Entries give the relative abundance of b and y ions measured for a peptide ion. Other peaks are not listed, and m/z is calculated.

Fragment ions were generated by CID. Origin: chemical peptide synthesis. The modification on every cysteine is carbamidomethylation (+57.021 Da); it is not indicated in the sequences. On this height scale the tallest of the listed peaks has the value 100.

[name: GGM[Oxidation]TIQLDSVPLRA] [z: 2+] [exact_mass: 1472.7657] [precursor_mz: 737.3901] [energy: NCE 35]
Ion m/z|rel_int|Ion
246.156|2|y2
262.086|1|b3
359.240|1|y3
363.133|1|b4
379.214|1|y7(2+)
456.293|100|y4
476.217|6|b5
555.361|7|y5
556.327|2|y10(2+)
604.276|3|b6
642.393|8|y6
680.369|3|y12(2+)
692.866|32|b13(2+)
717.360|7|b7
757.420|12|y7
832.387|4|b8
870.504|8|y8
919.419|5|b9
998.563|22|y9
1018.487|45|b10
1111.647|2|y10
1115.540|1|b11
1212.695|2|y11
1228.624|2|b12

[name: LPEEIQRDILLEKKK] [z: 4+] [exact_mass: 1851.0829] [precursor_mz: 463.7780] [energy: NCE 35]
Ion m/z|rel_int|Ion
138.108|1|y2(2+)
147.113|1|y1
178.120|1|y4(3+)
202.155|1|y3(2+)
211.144|1|b2
215.815|1|y5(3+)
253.509|1|y6(3+)
266.676|1|y4(2+)
275.208|1|y2
291.204|1|y7(3+)
323.218|1|y5(2+)
329.546|1|y8(3+)
340.187|1|b3
379.760|1|y6(2+)
381.580|1|y9(3+)
403.303|1|y3
433.740|1|b7(2+)
469.229|1|b4
491.254|2|b8(2+)
493.816|1|y8(2+)
504.975|1|y12(3+)
526.635|1|b13(3+)
532.345|2|y4
547.989|21|y13(3+)
569.333|2|b14(3+)
571.866|1|y9(2+)
580.340|100|y14(3+)
604.338|1|b10(2+)
635.896|1|y10(2+)
645.429|2|y5
660.880|1|b11(2+)
692.438|1|y11(2+)
710.372|1|b6
725.401|1|b12(2+)
756.959|2|y12(2+)
758.513|1|y6
789.448|1|b13(2+)
821.480|1|y13(2+)
853.496|1|b14(2+)
866.473|1|b7
870.007|1|y14(2+)
871.598|1|y7
981.500|1|b8
986.624|1|y8
1094.584|1|b9
1207.668|1|b10
1320.752|1|b11

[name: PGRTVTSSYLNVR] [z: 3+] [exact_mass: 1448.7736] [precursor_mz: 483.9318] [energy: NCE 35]
Ion m/z|rel_int|Ion
155.081|1|b2
156.095|1|b3(2+)
175.119|7|y1
206.619|1|b4(2+)
251.161|9|y4(2+)
256.153|4|b5(2+)
274.187|6|y2
306.677|12|b6(2+)
311.183|3|b3
332.692|11|y5(2+)
350.193|11|b7(2+)
376.208|10|y6(2+)
388.230|45|y3
393.709|12|b8(2+)
412.230|6|b4
419.725|7|y7(2+)
470.248|8|y8(2+)
475.241|43|b9(2+)
501.314|100|y4
511.299|9|b5
519.783|2|y9(2+)
531.783|11|b10(2+)
570.306|3|y10(2+)
588.804|6|b11(2+)
612.346|12|b6
638.338|5|b12(2+)
648.357|3|y11(2+)
664.378|30|y5
676.868|10|y12(2+)
699.378|15|b7
751.410|16|y6
786.410|10|b8
838.442|7|y7
939.489|2|y8
949.474|5|b9
1062.558|1|b10

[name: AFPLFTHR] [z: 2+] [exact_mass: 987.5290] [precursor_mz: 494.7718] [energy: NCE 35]
Ion m/z|rel_int|Ion
175.119|1|y1
219.113|3|b2
280.651|1|y4(2+)
312.178|1|y2
316.166|1|b3
337.193|1|y5(2+)
385.719|100|y6(2+)
407.716|1|b7(2+)
413.226|3|y3
429.250|1|b4
459.253|3|y7(2+)
560.294|9|y4
576.318|1|b5
673.378|3|y5
677.366|1|b6
770.431|15|y6
814.425|1|b7
917.499|1|y7

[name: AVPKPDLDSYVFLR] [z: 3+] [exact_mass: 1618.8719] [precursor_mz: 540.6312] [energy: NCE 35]
Ion m/z|rel_int|Ion
171.113|25|b2
175.119|3|y1
218.139|1|y3(2+)
247.160|1|b5(2+)
267.674|6|y4(2+)
268.166|6|b3
288.203|10|y2
349.205|11|y5(2+)
392.721|14|y6(2+)
396.261|2|b4
418.729|3|b8(2+)
435.271|100|y3
450.235|14|y7(2+)
462.245|16|b9(2+)
493.313|1|b5
506.777|1|y8(2+)
534.340|87|y4
543.777|4|b10(2+)
564.290|1|y9(2+)
593.311|60|b11(2+)
608.340|1|b6
612.817|1|y10(2+)
666.845|17|b12(2+)
676.864|1|y11(2+)
697.403|16|y5
721.424|4|b7
774.925|1|y13(2+)
784.435|9|y6
836.451|13|b8
899.462|4|y7
923.483|13|b9
1012.546|1|y8
1086.547|7|b10
1185.615|1|b11
1224.626|1|y10

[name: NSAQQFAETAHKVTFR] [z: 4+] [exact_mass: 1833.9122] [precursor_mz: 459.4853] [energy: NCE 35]
Ion m/z|rel_int|Ion
175.119|3|y1
202.082|10|b2
212.121|1|y3(2+)
217.471|1|y5(3+)
263.157|1|y6(3+)
273.119|2|b3
320.519|2|y8(3+)
322.187|2|y2
325.703|2|y5(2+)
363.533|3|y9(3+)
387.212|15|y10(3+)
394.232|6|y6(2+)
401.178|3|b4
423.235|7|y3
429.751|5|y7(2+)
436.235|17|y11(3+)
438.546|8|b12(3+)
471.569|2|b13(3+)
478.921|6|y12(3+)
480.275|14|y8(2+)
505.251|1|b14(3+)
521.607|20|y13(3+)
529.237|13|b5
544.796|100|y9(2+)
545.286|100|y14(3+)
554.274|2|b15(3+)
574.297|37|y15(3+)
580.315|81|y10(2+)
593.268|2|b11(2+)
650.398|1|y5
653.849|30|y11(2+)
657.315|1|b12(2+)
676.305|7|b6
706.849|1|b13(2+)
717.878|10|y12(2+)
747.342|1|b7
757.373|1|b14(2+)
781.907|1|y13(2+)
787.457|1|y6
817.426|1|y14(2+)
858.494|1|y7
876.385|1|b8
959.542|1|y8
977.432|1|b9
1088.585|1|y9

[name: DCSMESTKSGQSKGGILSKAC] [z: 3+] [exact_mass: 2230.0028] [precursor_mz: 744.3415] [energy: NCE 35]
Ion m/z|rel_int|Ion
233.110|1|y4(2+)
250.086|6|y2
276.065|9|b2
346.194|1|y6(2+)
363.097|10|b3
378.181|6|y3
403.215|1|y8(2+)
465.213|16|y4
467.263|6|y9(2+)
470.181|1|b8(2+)
494.137|3|b4
510.779|4|y10(2+)
513.697|1|b9(2+)
542.208|2|b10(2+)
578.297|24|y5
603.319|6|y12(2+)
606.237|4|b11(2+)
623.180|10|b5
646.835|39|y13(2+)
649.753|5|b12(2+)
691.381|20|y6
710.212|7|b6
710.882|25|y14(2+)
713.800|22|b13(2+)
748.402|4|y7
761.406|11|y15(2+)
770.822|3|b15(2+)
804.922|50|y16(2+)
805.424|86|y8
811.260|7|b7
827.364|8|b16(2+)
869.444|59|y17(2+)
883.906|7|b17(2+)
927.422|11|b18(2+)
933.519|16|y9
934.964|38|y18(2+)
939.355|5|b8
978.480|100|y19(2+)
991.470|43|b19(2+)
1020.551|7|y10
1026.988|46|b20(2+)
1058.495|2|y20(2+)
1083.408|3|b10
1148.609|1|y11
1205.631|3|y12
1211.467|9|b11
1292.663|4|y13
1298.499|5|b12
1420.758|1|y14
1426.594|1|b13
1483.615|1|b14
1521.805|1|y15
1653.721|1|b16
1766.805|1|b17

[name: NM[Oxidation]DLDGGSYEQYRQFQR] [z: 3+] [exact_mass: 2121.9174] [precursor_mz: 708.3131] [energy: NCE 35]
Ion m/z|rel_int|Ion
262.086|6|b2
303.178|1|y2
367.706|1|y5(2+)
377.113|7|b3
449.238|1|y6(2+)
450.246|1|y3
490.197|4|b4
513.267|3|y7(2+)
577.789|3|y8(2+)
578.305|3|y4
605.224|5|b5
659.320|6|y9(2+)
662.245|2|b6
702.836|4|y10(2+)
719.266|1|b7
731.347|12|y11(2+)
734.406|1|y5
759.858|51|y12(2+)
773.317|1|b13(2+)
806.299|1|b8
817.371|76|y13(2+)
873.913|34|y14(2+)
897.469|1|y6
931.427|100|y15(2+)
969.362|1|b9
974.910|1|b16(2+)
1025.528|1|y7
1098.404|1|b10
1154.570|1|y8
1226.463|1|b11
1317.633|1|y9
1389.526|1|b12

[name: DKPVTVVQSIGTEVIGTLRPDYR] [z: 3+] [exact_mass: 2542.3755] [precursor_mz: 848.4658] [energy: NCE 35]
Ion m/z|rel_int|Ion
244.129|2|b2
271.153|1|b5(2+)
320.687|1|b6(2+)
338.182|100|y2
341.182|1|b3
370.221|1|b7(2+)
410.227|1|y6(2+)
440.250|5|b4
453.209|1|y3
489.262|2|y8(2+)
534.308|1|b10(2+)
541.298|4|b5
545.804|1|y9(2+)
550.262|2|y4
562.819|1|b11(2+)
595.338|4|y10(2+)
613.343|1|b12(2+)
640.366|21|b6
659.859|2|y11(2+)
677.864|1|b13(2+)
706.363|2|y5
710.383|10|y12(2+)
738.894|60|y13(2+)
739.435|60|b7
795.436|23|y14(2+)
819.447|7|y6
838.952|23|y15(2+)
867.493|6|b8
919.517|1|b18(2+)
920.495|1|y7
954.525|7|b9
977.516|2|y8
1067.609|7|b10
1090.600|1|y9
1124.631|3|b11
1189.669|1|y10
1225.679|1|b12
1318.711|1|y11
1354.721|1|b13
1419.759|1|y12
1453.790|4|b14
1476.781|1|y13
1566.874|10|b15
1623.895|1|b16
1724.943|1|b17
1838.027|1|b18